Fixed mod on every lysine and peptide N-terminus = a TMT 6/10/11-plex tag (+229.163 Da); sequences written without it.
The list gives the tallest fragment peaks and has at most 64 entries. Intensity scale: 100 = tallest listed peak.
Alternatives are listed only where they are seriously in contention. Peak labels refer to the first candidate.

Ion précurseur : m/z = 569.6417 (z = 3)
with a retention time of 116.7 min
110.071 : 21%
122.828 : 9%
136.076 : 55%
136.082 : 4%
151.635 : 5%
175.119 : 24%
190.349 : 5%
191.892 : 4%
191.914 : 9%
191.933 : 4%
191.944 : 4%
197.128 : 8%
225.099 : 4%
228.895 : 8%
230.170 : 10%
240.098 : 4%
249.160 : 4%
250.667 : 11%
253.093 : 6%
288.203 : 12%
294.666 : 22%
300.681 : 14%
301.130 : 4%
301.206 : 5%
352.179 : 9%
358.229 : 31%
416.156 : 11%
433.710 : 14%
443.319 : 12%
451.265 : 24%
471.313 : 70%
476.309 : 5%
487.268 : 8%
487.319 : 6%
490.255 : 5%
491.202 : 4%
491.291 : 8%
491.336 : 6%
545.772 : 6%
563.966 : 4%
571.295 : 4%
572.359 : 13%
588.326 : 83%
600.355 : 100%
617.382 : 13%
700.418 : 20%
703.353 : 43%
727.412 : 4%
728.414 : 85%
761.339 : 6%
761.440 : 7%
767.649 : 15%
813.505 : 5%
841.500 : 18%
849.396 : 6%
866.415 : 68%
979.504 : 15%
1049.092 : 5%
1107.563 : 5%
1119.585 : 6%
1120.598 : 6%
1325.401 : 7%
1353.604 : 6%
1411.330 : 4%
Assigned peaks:
175.12	y(1)
288.20	y(2)
451.27	y(3)
588.33	y(4)
294.67	y(4)^2+
703.35	y(5)
352.18	y(5)^2+
866.42	y(6)
433.71	y(6)^2+
979.50	y(7)
490.26	y(7)^2+
1107.56	y(8)
301.21	b(1)
358.23	b(2)
471.31	b(3)
600.36	b(4)
728.41	b(5)
841.50	b(6)
1119.59	b(8)
571.30	y(4)-NH3
849.40	y(6)-NH3
545.77	y(8)-NH3^2+
443.32	a(3)
572.36	a(4)
700.42	a(5)
813.51	a(6)
563.97	p-NH3^3+
225.10	internal DH-CO
253.09	internal DH
301.13	internal HY
416.16	internal YDH
110.07	imm. H
136.08	imm. Y
230.17	whole tag
1120.60	b(8) isotope
First choice: AGLEQIYDHYLR (confidence 99%)
PTMs: only the fixed ones; Molecular formula: C75[13C]4H120N19[15N]O22; Theoretical neutral mass: 1705.8991 Da; Cleavages seen: 11 of 11; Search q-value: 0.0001

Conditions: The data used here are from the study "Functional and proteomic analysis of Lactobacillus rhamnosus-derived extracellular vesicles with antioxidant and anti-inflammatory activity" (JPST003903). Taxonomy: Lacticaseibacillus rhamnosus. Sample details: strain: BS-Pro-8 (KCTC 15876BP); material: bacterial vesicles (extracellular vesicles and cell-derived vesicles, pooled); method: TMT 6-plex, nano-LC C18, Orbitrap Exploris 480; tmt channels: extracellular vesicles and cell-derived vesicles. Proteins were digested with trypsin. Which fragmentation method? HCD.